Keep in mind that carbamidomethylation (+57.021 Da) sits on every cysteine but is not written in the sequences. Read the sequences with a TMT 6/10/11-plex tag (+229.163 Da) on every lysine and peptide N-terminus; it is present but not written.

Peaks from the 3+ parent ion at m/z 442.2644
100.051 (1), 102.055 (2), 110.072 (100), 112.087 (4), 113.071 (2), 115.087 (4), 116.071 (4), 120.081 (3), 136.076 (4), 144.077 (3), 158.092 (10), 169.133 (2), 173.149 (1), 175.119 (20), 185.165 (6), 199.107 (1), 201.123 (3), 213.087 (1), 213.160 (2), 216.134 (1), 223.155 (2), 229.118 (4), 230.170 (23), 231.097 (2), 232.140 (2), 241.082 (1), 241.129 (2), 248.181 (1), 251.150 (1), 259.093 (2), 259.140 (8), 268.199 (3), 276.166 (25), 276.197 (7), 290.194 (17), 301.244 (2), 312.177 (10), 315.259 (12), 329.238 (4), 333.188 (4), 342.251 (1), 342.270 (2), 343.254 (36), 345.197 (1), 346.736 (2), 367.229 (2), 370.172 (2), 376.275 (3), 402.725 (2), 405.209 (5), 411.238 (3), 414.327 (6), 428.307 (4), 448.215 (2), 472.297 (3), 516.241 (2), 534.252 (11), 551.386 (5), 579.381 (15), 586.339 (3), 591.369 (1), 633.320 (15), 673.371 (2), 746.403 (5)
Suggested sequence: IVHLVEETR [0.99]
Elemental formula: C56[13C]4H102N15[15N]O17 | Theoretical neutral mass: 1323.7713 Da | Matched intensity: 79% | Taxon: Homo sapiens | Precursor neutral mass: 1323.771 Da
Assigned peaks:
- 175.12: y1
- 276.17: y2
- 405.21: y3
- 534.25: y4
- 633.32: y5
- 746.40: y6
- 343.25: b1
- 579.38: b3
- 290.19: b3++
- 346.74: b4++
- 158.09: y1-NH3
- 259.14: y2-NH3
- 516.24: y4-H2O
- 315.26: a1
- 414.33: a2
- 551.39: a3
- 185.17: internal LV-CO
- 201.12: internal VE-CO
- 213.09: internal ET-H2O
- 213.16: internal LV
- 223.16: internal HL-CO
- 229.12: internal VE
- 231.10: internal ET
- 241.08: internal EE-H2O
- 251.15: internal HL
- 259.09: internal EE
- 102.06: imm E
- 110.07: imm H
- 112.09: imm R-NH3
- 230.17: tag ion

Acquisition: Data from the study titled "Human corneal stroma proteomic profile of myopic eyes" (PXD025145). The sample was taken from Homo sapiens. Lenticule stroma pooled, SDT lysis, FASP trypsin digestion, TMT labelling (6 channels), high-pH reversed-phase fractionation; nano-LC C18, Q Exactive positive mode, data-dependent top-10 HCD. The sample: run type: fraction series; material: corneal stroma tissue (surgical lenticule); clinical group: myopia; tmt channels: low myopia (3 pools) and high myopia (3 pools); fraction: fraction 5. Protease: trypsin. Measured on Q Exactive (HCD).